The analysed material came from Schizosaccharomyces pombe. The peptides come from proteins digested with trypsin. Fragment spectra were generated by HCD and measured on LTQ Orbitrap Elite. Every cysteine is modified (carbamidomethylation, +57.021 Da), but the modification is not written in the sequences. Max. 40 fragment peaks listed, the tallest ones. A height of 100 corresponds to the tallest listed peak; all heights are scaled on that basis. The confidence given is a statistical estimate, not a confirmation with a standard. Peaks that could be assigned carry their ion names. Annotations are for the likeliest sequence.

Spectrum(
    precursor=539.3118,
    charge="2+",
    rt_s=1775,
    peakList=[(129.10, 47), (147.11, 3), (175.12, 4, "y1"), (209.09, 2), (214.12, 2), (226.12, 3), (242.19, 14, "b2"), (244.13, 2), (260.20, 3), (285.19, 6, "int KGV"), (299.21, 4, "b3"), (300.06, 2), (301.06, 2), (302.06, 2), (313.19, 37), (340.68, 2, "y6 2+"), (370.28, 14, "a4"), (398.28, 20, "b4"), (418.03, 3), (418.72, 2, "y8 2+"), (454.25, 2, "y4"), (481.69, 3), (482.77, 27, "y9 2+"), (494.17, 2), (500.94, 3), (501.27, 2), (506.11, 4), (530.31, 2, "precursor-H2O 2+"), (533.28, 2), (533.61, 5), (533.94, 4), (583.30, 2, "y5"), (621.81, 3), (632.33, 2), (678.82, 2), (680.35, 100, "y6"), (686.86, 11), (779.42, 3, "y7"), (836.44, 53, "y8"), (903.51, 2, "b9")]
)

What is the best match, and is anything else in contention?
IKGVPEAAHR
Confidence: 0.99

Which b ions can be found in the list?
b2, b3, b4 and b9.

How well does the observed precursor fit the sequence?
Compared with the calculated m/z (539.3118), the error amounts to 0.0 ppm.

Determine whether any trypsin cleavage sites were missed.
The sequence shows 1: after K2.

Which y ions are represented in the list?
y1, y4, y5, y6, y7, y8 and y9.